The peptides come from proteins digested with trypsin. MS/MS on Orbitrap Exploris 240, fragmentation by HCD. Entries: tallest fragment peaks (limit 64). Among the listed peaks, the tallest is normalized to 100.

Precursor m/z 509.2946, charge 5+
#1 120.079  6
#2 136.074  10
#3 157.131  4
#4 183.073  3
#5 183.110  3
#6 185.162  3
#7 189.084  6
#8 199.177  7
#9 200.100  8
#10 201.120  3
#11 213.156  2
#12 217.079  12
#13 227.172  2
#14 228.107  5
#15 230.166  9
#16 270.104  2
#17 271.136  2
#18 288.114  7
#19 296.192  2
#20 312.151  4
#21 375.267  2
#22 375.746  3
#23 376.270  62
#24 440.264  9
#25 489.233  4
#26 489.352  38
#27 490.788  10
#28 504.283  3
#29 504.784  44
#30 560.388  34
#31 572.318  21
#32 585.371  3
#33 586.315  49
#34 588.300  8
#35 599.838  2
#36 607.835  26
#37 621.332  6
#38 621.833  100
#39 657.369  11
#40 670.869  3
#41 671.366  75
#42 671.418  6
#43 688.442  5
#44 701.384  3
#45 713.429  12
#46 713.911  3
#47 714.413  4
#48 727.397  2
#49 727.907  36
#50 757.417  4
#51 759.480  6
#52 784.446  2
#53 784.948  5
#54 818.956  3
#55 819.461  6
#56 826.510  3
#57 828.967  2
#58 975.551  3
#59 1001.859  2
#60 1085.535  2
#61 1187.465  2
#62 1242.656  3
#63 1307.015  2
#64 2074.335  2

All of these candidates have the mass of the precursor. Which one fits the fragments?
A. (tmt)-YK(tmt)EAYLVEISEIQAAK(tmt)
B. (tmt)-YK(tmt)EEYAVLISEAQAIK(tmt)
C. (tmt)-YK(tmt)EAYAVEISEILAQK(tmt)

Choose B, (tmt)-YK(tmt)EEYAVLISEAQAIK(tmt). Matched ions (b and y): 7 for A, 15 for B and 4 for C.

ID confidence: confident
Labelled peaks: 136.074 is Imm-Y | 183.110 is internal IS-H2O | 185.162 is internal VL-CO | 189.084 is internal SE-CO | 199.177 is internal LI-CO | 200.100 is internal AQ | 201.120 is internal IS | 213.156 is internal VL | 217.079 is internal SE | 227.172 is internal LI | 230.166 is intact tag | 270.104 is internal SEA-H2O | 271.136 is internal AQA | 288.114 is internal SEA | 375.746 is b2++ | 376.270 is y1 | 440.264 is b3++ | 489.352 is y2 | 504.784 is b4++ | 560.388 is y3 | 586.315 is b5++ | 621.833 is b6++ | 671.366 is b7++ | 671.418 is y4-NH3 | 688.442 is y4 | 727.907 is b8++ | 759.480 is y5 | 784.446 is b9++ | 818.956 is b10-H2O++ | 975.551 is y7 | 1242.656 is b6